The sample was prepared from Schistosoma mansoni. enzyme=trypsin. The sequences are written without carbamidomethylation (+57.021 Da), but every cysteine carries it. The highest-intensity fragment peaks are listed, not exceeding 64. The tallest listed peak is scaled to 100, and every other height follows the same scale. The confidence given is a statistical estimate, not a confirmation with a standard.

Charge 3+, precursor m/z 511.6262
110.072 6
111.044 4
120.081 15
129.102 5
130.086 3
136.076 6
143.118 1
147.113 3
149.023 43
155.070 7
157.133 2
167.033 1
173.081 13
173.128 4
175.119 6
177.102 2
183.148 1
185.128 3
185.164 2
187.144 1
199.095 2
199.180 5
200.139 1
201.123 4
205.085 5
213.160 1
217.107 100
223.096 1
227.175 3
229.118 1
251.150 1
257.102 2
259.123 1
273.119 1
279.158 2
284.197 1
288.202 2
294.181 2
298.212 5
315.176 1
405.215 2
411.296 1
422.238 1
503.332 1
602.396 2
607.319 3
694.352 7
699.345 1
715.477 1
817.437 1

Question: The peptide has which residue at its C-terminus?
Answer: Lysine, K.

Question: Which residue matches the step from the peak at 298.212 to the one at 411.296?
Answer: gap=113.084; residue=leucine or isoleucine (L/I); residue mass=113.084

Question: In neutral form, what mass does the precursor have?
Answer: Using (m/z − 1.00728) × 3, the mass is 1531.857 Da.

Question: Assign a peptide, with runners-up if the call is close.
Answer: LIALVESLSGQQFK
How sure: 0.99
Alternatives: n/a

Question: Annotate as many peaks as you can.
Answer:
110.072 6 ?
111.044 4 ?
120.081 15 imm(F)
129.102 5 y1-H2O
130.086 3 y1-NH3
136.076 6 ?
143.118 1 ?
147.113 3 y1
149.023 43 ?
155.070 7 ?
157.133 2 ?
167.033 1 ?
173.081 13 ?
173.128 4 ?
175.119 6 ?
177.102 2 ?
183.148 1 ?
185.128 3 ?
185.164 2 ?
187.144 1 ?
199.095 2 ?
199.180 5 a2
200.139 1 ?
201.123 4 ?
205.085 5 ?
213.160 1 ?
217.107 100 ?
223.096 1 ?
227.175 3 b2
229.118 1 ?
251.150 1 ?
257.102 2 ?
259.123 1 ?
273.119 1 ?
279.158 2 ?
284.197 1 ?
288.202 2 ?
294.181 2 y2
298.212 5 b3
315.176 1 ?
405.215 2 y3-NH3
411.296 1 b4
422.238 1 y3
503.332 1 ?
602.396 2 ?
607.319 3 y5
694.352 7 y6
699.345 1 ?
715.477 1 ?
817.437 1 ?

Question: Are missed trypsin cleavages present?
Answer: Missed cleavages: none.